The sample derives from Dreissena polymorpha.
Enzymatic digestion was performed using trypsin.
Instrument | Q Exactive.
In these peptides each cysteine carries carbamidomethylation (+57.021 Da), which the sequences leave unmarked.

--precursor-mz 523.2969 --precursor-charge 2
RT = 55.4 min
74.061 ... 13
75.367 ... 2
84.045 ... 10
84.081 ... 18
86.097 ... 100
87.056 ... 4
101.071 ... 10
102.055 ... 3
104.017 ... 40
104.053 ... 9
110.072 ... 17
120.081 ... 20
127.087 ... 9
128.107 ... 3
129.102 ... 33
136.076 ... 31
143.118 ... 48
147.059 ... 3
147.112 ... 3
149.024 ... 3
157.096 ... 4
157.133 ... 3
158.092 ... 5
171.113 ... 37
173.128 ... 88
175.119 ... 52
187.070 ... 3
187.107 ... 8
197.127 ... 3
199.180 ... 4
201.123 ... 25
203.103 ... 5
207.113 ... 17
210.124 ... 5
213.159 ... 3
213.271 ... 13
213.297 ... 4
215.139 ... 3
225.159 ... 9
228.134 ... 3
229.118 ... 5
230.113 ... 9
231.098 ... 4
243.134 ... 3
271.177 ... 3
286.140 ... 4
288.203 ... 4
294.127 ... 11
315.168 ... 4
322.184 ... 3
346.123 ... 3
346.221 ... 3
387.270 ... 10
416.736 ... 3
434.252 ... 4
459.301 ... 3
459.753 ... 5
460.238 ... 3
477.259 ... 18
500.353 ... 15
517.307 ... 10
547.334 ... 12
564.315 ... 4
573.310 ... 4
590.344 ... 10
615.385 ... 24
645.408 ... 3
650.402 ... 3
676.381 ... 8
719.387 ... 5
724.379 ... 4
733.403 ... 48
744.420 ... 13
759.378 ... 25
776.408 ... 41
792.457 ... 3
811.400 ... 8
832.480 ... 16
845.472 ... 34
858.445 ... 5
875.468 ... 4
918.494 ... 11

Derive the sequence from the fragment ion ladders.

Neutral mass 1044.579 Da (precursor m/z 523.2969, 2+).

y ions, from the C-terminus, starting at water plus a proton (19.018):
y1 175.119: +156.101 = R
y2 288.203: +113.084 = L/I
y3 387.270: +99.067 = V
y4 500.353: +113.083 = L/I
y5 615.385: +115.032 = D
y6 744.420: +129.035 = E
y7 845.472: +101.052 = T
Gap from the last y ion to MH+: 200.11 = a gap consistent with L/I + S, or T + V

Together the steps give <gap 200.11>TEDLVLR, with each open stretch written as its mass. Mass does not tell L from I, so L stands for either.

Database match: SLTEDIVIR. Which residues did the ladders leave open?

The gap of 200.11 is SL, calculated 200.116.
Total: 1044.582 Da calculated, 1044.579 Da from the precursor.

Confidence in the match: near certain
Peak labels: 175.119 -> y1, 288.203 -> y2, 387.270 -> y3, 500.353 -> y4, 615.385 -> y5, 744.420 -> y6, 845.472 -> y7, 201.123 -> b2, 158.092 -> y1-NH3, 271.177 -> y2-NH3, 173.128 -> a2, 346.123 -> int(TED), 74.061 -> imm. T, 84.045 -> imm. E-H2O, 86.097 -> imm. L/I, 102.055 -> imm. E